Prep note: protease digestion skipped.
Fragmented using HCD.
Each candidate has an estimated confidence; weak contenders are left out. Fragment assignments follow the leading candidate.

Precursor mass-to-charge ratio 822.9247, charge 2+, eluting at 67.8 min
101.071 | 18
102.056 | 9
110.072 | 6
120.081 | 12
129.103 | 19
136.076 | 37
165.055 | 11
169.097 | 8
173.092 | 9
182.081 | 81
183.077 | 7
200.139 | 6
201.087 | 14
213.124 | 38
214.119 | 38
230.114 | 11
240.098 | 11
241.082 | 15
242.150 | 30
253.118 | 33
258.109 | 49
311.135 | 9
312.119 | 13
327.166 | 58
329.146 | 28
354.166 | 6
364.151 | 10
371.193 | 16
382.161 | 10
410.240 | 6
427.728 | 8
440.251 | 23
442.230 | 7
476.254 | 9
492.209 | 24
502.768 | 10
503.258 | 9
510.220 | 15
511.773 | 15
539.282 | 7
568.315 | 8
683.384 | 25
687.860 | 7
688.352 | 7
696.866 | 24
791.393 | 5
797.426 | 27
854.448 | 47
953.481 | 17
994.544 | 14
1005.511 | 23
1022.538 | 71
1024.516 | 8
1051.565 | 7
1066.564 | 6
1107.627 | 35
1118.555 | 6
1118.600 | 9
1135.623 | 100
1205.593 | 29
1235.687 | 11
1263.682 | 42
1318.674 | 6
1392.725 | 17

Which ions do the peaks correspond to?
101.071 -> imm. Q; 102.056 -> imm. E; 136.076 -> imm. Y; 169.097 -> internal PA; 173.092 -> internal EA-CO; 182.081 -> y1; 183.077 -> internal EA-H2O; 201.087 -> internal EA; 213.124 -> b2; 214.119 -> internal VN; 230.114 -> internal QE-CO; 240.098 -> internal QE-H2O; 242.150 -> internal LQ; 253.118 -> y2; 258.109 -> internal QE; 311.135 -> internal QEA-H2O; 327.166 -> b3; 329.146 -> internal QEA; 364.151 -> y3-H2O; 371.193 -> internal LQE; 382.161 -> y3; 410.240 -> internal PALQ; 427.728 -> b8++; 440.251 -> b4; 442.230 -> internal ALQE; 476.254 -> b9++; 492.209 -> y4-H2O; 502.768 -> b10-H2O++; 503.258 -> b10-NH3++; 510.220 -> y4; 511.773 -> b10++; 539.282 -> internal PALQE; 568.315 -> b11++; 683.384 -> b6; 687.860 -> b13-H2O++; 688.352 -> b13-NH3++; 696.866 -> b13++; 791.393 -> y7; 797.426 -> b7; 854.448 -> b8; 994.544 -> a10; 1005.511 -> b10-NH3; 1022.538 -> b10; 1107.627 -> a11; 1118.555 -> y10; 1118.600 -> b11-NH3; 1135.623 -> b11; 1205.593 -> y11; 1235.687 -> a12; 1263.682 -> b12; 1318.674 -> y12; 1392.725 -> b13

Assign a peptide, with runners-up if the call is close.
1. [Acetyl]-AVNLSRNGPALQEAY (0.99)